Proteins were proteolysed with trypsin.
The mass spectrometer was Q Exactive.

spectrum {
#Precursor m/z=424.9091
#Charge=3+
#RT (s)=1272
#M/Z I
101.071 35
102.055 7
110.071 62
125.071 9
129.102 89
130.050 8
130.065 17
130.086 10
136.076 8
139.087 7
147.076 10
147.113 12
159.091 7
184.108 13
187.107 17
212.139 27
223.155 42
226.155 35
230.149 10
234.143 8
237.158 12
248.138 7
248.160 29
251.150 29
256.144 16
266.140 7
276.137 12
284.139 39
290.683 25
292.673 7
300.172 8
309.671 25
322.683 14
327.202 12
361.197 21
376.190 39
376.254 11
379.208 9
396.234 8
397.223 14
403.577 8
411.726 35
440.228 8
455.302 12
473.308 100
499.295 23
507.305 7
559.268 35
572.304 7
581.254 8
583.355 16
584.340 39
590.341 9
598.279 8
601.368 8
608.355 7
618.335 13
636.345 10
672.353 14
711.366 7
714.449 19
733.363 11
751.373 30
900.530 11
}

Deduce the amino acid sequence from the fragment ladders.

Precursor record: m/z 424.9091 | charge 3+ | neutral mass 1271.705 Da.

y series, reading in from the C-terminus, initial value water plus a proton (19.018):
y1 147.113: +128.095 = K
y2 248.160: +101.047 = T
y3 376.254: +128.094 = K
y4 473.308: +97.054 = P
y5 601.368: +128.060 = Q
y6 714.449: +113.081 = L/I
y7 900.530: +186.081 = W
From the final y ion to the whole peptide (MH+): 372.18 = an unresolved gap

b series, read from the N-terminus, beginning at a proton (1.007):
b2 276.137: +275.130 = a gap that fits F + Q, or K + M(+15.99) (order open)
b4 559.268: +283.131 = a gap that fits P + W (order open)
b5 672.353: +113.085 = L/I

b 276.137 plus y 900.530 differs from the neutral mass plus two protons by 97.05 = P

Putting the steps together: {275.130}PWLQPKTK. This is not a full sequence. I and L are not distinguished.

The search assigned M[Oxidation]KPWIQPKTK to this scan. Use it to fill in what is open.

275.130 = M[Oxidation]K (calculated 275.130)
The whole peptide comes to 1271.706 Da, against 1271.705 measured.

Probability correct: 99%
Fragment ions: 147.113 y1; 248.160 y2; 376.254 y3; 473.308 y4; 237.158 y4++; 601.368 y5; 714.449 y6; 900.530 y7; 499.295 y8++; 276.137 b2; 559.268 b4; 672.353 b5; 129.102 y1-H2O; 130.086 y1-NH3; 230.149 y2-H2O; 583.355 y5-H2O; 584.340 y5-NH3; 292.673 y5-NH3++; 212.139 b2-CH4SO; 608.355 b5-CH4SO; 440.228 b7-H2O++; 403.577 precursor-CH4SO+++; 327.202 internal PKT; 397.223 internal PWI; 101.071 imm(Q); 159.091 imm(W)